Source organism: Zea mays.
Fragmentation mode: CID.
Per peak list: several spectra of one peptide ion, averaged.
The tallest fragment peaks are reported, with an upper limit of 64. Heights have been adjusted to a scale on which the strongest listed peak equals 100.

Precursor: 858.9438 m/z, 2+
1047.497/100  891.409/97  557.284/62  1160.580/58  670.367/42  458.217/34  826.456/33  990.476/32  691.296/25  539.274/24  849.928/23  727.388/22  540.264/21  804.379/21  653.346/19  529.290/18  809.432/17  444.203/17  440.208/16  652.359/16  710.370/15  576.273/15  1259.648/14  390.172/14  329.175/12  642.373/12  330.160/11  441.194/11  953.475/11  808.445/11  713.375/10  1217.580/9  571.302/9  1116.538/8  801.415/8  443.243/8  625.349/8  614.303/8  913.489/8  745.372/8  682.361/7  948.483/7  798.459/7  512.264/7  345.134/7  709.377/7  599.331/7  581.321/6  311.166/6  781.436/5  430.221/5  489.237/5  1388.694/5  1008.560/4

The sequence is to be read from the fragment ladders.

The precursor at m/z 858.9438, charge 2+, has a neutral mass of 1715.873 Da.

From the C-terminus, the y series, with water plus one proton (19.018) as its origin:
y ion 390.172: +371.154 = residues left unassigned
y ion 489.237: +99.065 = V
y ion 576.273: +87.036 = S
y ion 691.296: +115.023 = D
y ion 804.379: +113.083 = L/I
y ion 891.409: +87.030 = S
y ion 990.476: +99.067 = V
y ion 1047.497: +57.021 = G
y ion 1160.580: +113.083 = L/I
y ion 1259.648: +99.068 = V
y ion 1388.694: +129.046 = E
The whole peptide (MH+) lies 328.19 above the last y ion, matching residues left unassigned

b ladder from the N-terminus, baseline proton = 1.007:
b ion 329.175: +328.168 = residues left unassigned
b ion 458.217: +129.042 = E
b ion 557.284: +99.067 = V
b ion 670.367: +113.083 = L/I
b ion 727.388: +57.021 = G
b ion 826.456: +99.068 = V
b ion 913.489: +87.033 = S

Result: [328.168 Da]EVLGVSLDSV[371.154 Da], incomplete where a mass is shown. L stands for leucine or isoleucine, which have the same mass.

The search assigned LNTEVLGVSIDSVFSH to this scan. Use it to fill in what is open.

LNT weighs 328.175, for the gap of 328.168.
FSH weighs 371.159, for the gap of 371.154.
Its calculated mass is 1715.873 Da, and the precursor gives 1715.873.

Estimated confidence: confident
Matched peaks: b3-H2O+ 311.166, b3+ 329.175, internal TEV 330.160, internal NTE 345.134, y3+ 390.172, a4+ 430.221, b4-H2O+ 440.208, b4-NH3+ 441.194, internal TEVL 443.243, internal NTEV 444.203, b4+ 458.217, y4+ 489.237, a5+ 529.290, b5-H2O+ 539.274, b5-NH3+ 540.264, b5+ 557.284, y5+ 576.273, a6+ 642.373, b6-H2O+ 652.359, b6-NH3+ 653.346, b6+ 670.367, y6+ 691.296, b7-H2O+ 709.377, b7-NH3+ 710.370, b7+ 727.388, y14++ 745.372, a8+ 798.459, y7+ 804.379, b8-H2O+ 808.445, b8-NH3+ 809.432, b8+ 826.456, precursor-H2O++ 849.928, y8+ 891.409, b9+ 913.489, y9+ 990.476, b10-H2O+ 1008.560, y10+ 1047.497, y11+ 1160.580, y12+ 1259.648, y13+ 1388.694